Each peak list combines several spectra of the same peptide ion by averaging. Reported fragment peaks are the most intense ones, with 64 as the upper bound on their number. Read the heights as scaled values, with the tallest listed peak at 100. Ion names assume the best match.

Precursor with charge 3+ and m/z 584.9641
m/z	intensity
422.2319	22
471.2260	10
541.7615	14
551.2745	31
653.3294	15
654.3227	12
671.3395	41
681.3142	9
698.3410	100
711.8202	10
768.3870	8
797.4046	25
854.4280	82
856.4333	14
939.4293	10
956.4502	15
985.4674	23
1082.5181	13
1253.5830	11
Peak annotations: 698.3410 (y5) | 854.4280 (y7) | 671.3395 (b6) | 551.2745 (y4) | 797.4046 (y6) | 985.4674 (y8) | 422.2319 (y3) | 653.3294 (b6-18) | 956.4502 (b9) | 541.7615 (y9^2+) | 1082.5181 (y9) | 654.3227 (b6-18 13C) | 1253.5830 (y11) | 471.2260 (int. IWNG) | 939.4293 (b9-17) | 711.8202 (y12-17^2+) | 681.3142 (y5-17) | 768.3870 (b7)
Interpretation: TVIWNGPMGVFEFQK
Probability correct: 0.99
Could also be: none
Modifications: none | Molecular formula: C83H121N19O21S | Bond coverage: 8 of 14

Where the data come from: Sample: Zea mays. The data were collected using CID fragmentation.